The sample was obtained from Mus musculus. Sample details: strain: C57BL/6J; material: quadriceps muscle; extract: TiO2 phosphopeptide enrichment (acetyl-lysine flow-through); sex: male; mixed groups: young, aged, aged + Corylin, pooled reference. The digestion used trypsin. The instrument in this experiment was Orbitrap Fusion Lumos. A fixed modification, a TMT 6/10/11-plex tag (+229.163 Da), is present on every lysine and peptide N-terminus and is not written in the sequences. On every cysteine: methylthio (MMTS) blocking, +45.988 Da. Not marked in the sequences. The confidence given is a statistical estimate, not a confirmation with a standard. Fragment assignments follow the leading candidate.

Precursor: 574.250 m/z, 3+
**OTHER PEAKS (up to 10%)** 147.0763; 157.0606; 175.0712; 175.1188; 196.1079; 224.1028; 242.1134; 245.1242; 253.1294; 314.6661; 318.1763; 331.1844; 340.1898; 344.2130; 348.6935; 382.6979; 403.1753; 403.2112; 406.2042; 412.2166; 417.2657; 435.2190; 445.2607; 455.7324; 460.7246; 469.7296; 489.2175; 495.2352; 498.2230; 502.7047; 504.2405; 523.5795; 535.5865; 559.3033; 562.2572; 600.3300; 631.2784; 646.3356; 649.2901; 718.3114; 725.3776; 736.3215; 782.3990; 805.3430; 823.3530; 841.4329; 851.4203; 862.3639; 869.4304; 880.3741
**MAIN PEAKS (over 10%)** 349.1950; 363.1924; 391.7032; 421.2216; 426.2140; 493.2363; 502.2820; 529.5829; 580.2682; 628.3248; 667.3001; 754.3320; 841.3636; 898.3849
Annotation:
m/z 175.1188: y1 +R
m/z 406.2042: y4 +GSS
m/z 493.2363: y5 +S
m/z 580.2682: y6 +S
m/z 667.3001: y7 +S
m/z 754.3320: y8 +S
m/z 841.3636: y9 +S
m/z 898.3849: y10 +G
m/z 498.2230: y11(2+) +P
m/z 344.2130: b2 +GG
m/z 445.2607: b3 +T
m/z 502.2820: b4 +G
m/z 559.3033: b5 +G
m/z 823.3530: b7 +S[Phospho]P
m/z 880.3741: b8 +G
m/z 245.1242: y2-17
m/z 562.2572: y6-18
m/z 649.2901: y7-18
m/z 736.3215: y8-18
m/z 489.2175: y11-18(2+)
m/z 628.3248: b6-98
m/z 725.3776: b7-98
m/z 805.3430: b7-18
m/z 782.3990: b8-98
m/z 862.3639: b8-18
m/z 869.4304: b9-98
m/z 417.2657: a3
m/z 147.0763: internal SS-28
m/z 157.0606: internal SS-18
m/z 175.0712: internal SS
m/z 224.1028: internal PGS-18
m/z 242.1134: internal PGS
Likeliest peptide: GGTGGS[Phospho]PGSSSSSGSSR
Confidence: almost certain
Modifications: phosphorylation on S6; Share of listed intensity explained: 50%; Cleavages seen: 13 of 16; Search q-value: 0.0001; Protein's organism: Mus musculus; Precursor neutral mass: 1719.728 Da; Order not shown by the fragments: G1-G2, G14-S16